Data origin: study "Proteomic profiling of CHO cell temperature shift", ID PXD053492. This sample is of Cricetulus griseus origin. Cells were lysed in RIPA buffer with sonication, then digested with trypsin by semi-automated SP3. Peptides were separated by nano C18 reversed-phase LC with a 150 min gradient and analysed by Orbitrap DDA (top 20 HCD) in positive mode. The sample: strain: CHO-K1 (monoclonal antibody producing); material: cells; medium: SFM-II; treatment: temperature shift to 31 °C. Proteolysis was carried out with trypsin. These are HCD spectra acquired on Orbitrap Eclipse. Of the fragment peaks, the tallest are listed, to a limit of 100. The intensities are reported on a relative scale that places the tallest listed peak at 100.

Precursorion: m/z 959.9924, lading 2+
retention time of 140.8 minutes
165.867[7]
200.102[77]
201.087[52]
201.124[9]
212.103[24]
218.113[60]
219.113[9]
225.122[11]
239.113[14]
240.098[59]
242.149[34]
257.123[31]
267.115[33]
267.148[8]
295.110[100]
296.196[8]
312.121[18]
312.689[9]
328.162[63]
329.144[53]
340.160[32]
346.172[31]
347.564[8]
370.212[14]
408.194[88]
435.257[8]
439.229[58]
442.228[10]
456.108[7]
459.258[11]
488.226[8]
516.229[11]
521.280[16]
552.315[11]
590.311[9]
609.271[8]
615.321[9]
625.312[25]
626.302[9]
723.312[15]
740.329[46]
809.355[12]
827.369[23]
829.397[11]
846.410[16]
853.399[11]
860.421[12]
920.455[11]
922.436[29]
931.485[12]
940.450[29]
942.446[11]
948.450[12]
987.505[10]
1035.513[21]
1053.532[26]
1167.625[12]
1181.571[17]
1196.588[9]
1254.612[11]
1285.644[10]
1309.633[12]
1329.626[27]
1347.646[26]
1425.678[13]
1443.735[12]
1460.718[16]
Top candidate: YMLLPNQVWDSIIQQA [99%]
Elemental formula: C88H135N21O25S
Monoisotopic mass: 1917.9659 Da
Explained intensity: 52%
Backbone bonds with an ion: 8 of 15
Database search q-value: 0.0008
Specificity: one end was not made by the enzyme
Order not shown by the fragments: Y1-M2, P5-Q7, V8-S11, Q15-A16
Fragment matches: y2 +QA at 218.113 | y3 +Q at 346.172 | y4 +I at 459.258 | b2 +YM at 295.110 | b3 +L at 408.194 | b4 +L at 521.280 | b7 +PNQ at 860.421 | b11 at 1347.646 | b12 +I at 1460.718 | y2-18 at 200.102 | y2-17 at 201.087 | y3-18 at 328.162 | y3-17 at 329.144 | y4-17 at 442.228 | b11-18 at 1329.626 | a2 at 267.115 | int. PNQ at 340.160 | int. PNQV at 439.229 | int. PNQVW at 625.312